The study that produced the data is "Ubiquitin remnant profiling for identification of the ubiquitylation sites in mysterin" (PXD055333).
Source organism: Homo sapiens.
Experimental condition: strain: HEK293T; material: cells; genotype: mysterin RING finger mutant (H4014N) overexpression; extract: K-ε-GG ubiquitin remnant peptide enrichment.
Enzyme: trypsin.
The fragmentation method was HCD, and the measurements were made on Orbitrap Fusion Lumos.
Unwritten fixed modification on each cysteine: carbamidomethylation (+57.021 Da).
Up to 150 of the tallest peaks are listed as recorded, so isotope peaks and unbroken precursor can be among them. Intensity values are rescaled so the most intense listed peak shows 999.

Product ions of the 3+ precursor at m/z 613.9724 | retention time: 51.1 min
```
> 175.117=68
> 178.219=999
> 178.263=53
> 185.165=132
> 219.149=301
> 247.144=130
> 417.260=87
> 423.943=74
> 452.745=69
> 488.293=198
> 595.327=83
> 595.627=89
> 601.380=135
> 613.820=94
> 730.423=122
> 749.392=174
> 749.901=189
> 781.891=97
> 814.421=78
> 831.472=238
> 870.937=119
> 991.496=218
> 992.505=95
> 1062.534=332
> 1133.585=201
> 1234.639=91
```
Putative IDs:
* VFSANSTAACTELAK[+114.0429]R | 99%
Bond coverage: 12 of 15 | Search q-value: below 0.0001 | Species: Homo sapiens | Precursor neutral mass: 1838.895 Da
Assigned peaks: 175.117: y(1); 219.149: a(2); 247.144: b(2); 417.260: y(2); 488.293: y(3); 601.380: y(4); 730.423: y(5); 831.472: y(6); 870.937: y(15)++; 991.496: y(7); 992.505: y(7) isotope; 1062.534: y(8); 1133.585: y(9); 1234.639: y(10)